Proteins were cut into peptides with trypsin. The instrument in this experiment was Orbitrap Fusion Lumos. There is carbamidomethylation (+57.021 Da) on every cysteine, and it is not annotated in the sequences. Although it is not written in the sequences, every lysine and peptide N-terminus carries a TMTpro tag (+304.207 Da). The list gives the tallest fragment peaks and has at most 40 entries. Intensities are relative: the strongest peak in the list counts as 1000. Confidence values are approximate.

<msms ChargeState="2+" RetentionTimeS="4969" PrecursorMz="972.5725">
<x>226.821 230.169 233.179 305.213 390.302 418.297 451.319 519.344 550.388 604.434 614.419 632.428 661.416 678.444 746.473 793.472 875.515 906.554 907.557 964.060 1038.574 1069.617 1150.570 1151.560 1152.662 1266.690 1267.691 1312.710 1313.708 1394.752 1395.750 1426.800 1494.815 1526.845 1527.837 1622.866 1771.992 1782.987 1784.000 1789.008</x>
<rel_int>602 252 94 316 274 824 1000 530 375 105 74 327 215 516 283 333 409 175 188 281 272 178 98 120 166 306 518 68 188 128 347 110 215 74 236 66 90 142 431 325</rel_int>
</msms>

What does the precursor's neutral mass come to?
The value is 1943.130 Da, the product of (m/z − 1.00728) and 2.

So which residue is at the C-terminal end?
That is lysine (K).

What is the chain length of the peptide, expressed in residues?
Number of residues: 11.

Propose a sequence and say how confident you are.
#1 LTLNEYLDQVK - 99%

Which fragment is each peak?
451.32 y1, 418.30 b1, 519.34 b2, 678.44 y3, 875.52 b5, 550.39 y2, 793.47 y4, 632.43 b3, 305.21 tag ion, 1266.69 b8, 746.47 b4, 964.06 precursor-NH3^2, 390.30 a1, 1038.57 b6, 661.42 y3-NH3, 907.56 y5 isotope, 1069.62 y6, 906.55 y5, 1394.75 b9, 604.43 a3, 614.42 b3-H2O, 1526.85 y10, 1312.71 y8

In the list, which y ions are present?
y1, y2, y3, y4, y5, y6, y8 and y10.

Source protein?
Putative outer membrane protein (Bd3059, Q6MIT9), residues 57 to 67.

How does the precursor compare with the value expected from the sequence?
By calculation the m/z is 972.5685, which means an error of +4.1 ppm.